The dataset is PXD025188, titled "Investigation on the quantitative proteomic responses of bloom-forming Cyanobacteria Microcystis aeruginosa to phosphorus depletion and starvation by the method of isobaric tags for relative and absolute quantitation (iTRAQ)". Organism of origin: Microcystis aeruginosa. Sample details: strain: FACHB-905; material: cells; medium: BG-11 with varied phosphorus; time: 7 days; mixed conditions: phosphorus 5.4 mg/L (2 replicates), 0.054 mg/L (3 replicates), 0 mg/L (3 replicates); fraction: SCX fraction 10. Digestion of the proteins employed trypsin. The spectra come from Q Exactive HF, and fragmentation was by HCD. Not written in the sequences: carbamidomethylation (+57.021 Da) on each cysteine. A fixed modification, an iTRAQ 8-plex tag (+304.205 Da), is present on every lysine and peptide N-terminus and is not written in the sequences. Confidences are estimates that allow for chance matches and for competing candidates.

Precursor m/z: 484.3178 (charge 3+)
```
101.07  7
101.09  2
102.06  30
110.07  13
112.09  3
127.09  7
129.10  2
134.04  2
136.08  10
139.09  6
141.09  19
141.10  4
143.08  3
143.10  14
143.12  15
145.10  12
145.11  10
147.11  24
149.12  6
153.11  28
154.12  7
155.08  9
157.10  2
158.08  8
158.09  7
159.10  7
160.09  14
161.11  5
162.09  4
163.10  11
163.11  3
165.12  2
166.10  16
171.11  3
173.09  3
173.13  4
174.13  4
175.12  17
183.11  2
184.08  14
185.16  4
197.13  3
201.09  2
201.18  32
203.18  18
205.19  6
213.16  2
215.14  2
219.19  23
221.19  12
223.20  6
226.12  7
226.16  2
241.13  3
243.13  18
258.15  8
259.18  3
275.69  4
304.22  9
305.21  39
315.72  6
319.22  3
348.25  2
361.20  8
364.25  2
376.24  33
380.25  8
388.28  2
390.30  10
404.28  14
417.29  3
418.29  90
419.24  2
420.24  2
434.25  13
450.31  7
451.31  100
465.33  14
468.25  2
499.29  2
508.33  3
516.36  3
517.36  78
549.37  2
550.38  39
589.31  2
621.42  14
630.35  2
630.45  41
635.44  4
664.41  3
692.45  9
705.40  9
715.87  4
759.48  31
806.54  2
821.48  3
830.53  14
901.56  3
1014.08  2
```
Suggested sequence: IVLEAAVK, near certain, 99%
Chemical formula: C53[13C]14H119N15[15N]2O17; Error: -4.4 ppm; Share of listed intensity explained: 44%; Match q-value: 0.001; Species: Microcystis aeruginosa; Residues whose order the peaks leave open: none
Peak annotations:
ion	m/z
y1	451.31
y1++	226.16
y2	550.38
y2++	275.69
y3	621.42
y4	692.45
y5	821.48
b1	418.29
b2	517.36
b3	630.45
b4	759.48
b5	830.53
b6	901.56
a1	390.30
imm E	102.06
cleaved tag	305.21